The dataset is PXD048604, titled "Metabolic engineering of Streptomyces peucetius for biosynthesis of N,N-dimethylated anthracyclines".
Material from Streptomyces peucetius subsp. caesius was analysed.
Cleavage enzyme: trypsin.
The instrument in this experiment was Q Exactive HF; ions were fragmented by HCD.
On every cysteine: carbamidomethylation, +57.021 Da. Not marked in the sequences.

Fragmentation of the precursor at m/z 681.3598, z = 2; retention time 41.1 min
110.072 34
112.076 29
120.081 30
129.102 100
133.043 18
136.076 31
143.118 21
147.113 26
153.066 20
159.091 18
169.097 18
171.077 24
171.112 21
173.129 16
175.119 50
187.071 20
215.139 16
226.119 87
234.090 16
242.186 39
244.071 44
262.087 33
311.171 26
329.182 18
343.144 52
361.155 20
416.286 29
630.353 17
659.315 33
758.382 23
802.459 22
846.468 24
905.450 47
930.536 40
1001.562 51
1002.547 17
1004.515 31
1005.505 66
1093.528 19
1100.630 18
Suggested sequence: CTVAGAGLTDGVLK, probability 90%
Elemental formula: C57H100N16O20S
Monoisotopic mass: 1360.7021 Da
Share of listed intensity explained: 42%
Backbone bonds with an ion: 6 of 13
Measured neutral mass: 1360.705 Da
Residues whose order the peaks leave open: C1-T2, G5-A6, G7-D10, G11-L13
Marked peaks:
- 129.102: y1-H2O
- 133.043: a1
- 147.113: y1
- 234.090: a2
- 242.186: y2-H2O
- 244.071: b2-H2O
- 262.087: b2
- 329.182: internal TVAG
- 343.144: b3-H2O
- 361.155: b3
- 416.286: y4
- 802.459: y8
- 930.536: y10
- 1001.562: y11
- 1100.630: y12